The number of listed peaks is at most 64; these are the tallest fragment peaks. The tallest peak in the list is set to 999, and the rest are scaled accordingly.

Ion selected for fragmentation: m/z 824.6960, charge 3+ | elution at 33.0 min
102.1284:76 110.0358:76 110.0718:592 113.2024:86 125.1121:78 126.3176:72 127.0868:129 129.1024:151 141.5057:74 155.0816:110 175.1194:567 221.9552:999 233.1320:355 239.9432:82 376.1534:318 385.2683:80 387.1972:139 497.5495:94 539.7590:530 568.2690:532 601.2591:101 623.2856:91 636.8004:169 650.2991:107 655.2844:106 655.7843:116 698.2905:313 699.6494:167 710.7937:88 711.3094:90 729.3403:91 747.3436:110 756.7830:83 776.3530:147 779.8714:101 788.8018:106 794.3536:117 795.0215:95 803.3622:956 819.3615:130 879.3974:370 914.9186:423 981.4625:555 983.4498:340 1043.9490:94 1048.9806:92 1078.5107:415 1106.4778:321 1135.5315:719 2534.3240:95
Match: M[Oxidation]IDMHAHYNAHGPPHTMQPDR
Conf.: very strong
Chemical formula: C104H154N34O31S3
Theoretical neutral mass: 2471.0681 Da
Mass error: -0.8 ppm
Protein match: Sickle tail protein homolog (KIAA1217, Q5T5P2)
Location: 483-503
Taxon: Homo sapiens
Residues whose order the peaks leave open: M1-I2, H7-Y8, N9-A10, P14-H15, T16-Q18, P19-D20
Explained peaks: 110.0718 = imm. H; 127.0868 = internal GP-28; 155.0816 = internal GP; 175.1194 = y1; 233.1320 = a2; 376.1534 = b3; 387.1972 = y3; 539.7590 = y9^2; 568.2690 = y10^2; 636.8004 = y11^2; 699.6494 = y18^3; 729.3403 = y13^2; 747.3436 = y6; 803.3622 = precursor-64^3; 879.3974 = y15^2; 914.9186 = y16^2; 981.4625 = y8; 983.4498 = y17^2; 1048.9806 = y18^2; 1078.5107 = y9; 1106.4778 = y19^2; 1135.5315 = y10

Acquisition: Derived from Homo sapiens. Sample details: material: kidney tissue; method: LC-MS/MS, Q Exactive HF. Digest: trypsin. How were the ions fragmented? By HCD.